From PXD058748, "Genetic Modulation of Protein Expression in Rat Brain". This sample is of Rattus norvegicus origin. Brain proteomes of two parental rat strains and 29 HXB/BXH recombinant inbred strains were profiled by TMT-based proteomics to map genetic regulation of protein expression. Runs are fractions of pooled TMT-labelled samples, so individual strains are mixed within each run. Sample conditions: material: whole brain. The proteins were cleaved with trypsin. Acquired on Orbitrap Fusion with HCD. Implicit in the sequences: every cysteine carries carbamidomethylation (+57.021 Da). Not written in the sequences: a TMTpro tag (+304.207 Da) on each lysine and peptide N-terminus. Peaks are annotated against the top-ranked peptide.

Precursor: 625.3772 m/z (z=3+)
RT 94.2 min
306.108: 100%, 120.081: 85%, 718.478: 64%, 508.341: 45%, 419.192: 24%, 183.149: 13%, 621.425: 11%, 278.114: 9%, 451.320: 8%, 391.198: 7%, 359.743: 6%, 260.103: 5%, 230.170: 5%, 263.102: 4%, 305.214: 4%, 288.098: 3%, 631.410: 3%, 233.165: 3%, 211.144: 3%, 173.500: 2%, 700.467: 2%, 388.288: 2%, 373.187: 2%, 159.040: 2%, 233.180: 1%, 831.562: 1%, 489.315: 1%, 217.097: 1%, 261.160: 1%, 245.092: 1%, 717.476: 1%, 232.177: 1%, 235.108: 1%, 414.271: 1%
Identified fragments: 451.320 is y1, 621.425 is y3, 718.478 is y4, 359.743 is y4++, 831.562 is y5, 700.467 is y4-H2O, 183.149 is LP-CO internal, 211.144 is LP internal, 233.165 is LF-CO internal, 261.160 is LF internal, 120.081 is imm(F), 305.214 is cleaved tag
Potential peptides:
1. YLFLSDLPGIK (leaning, 75%)
Neutral mass: 1873.110 Da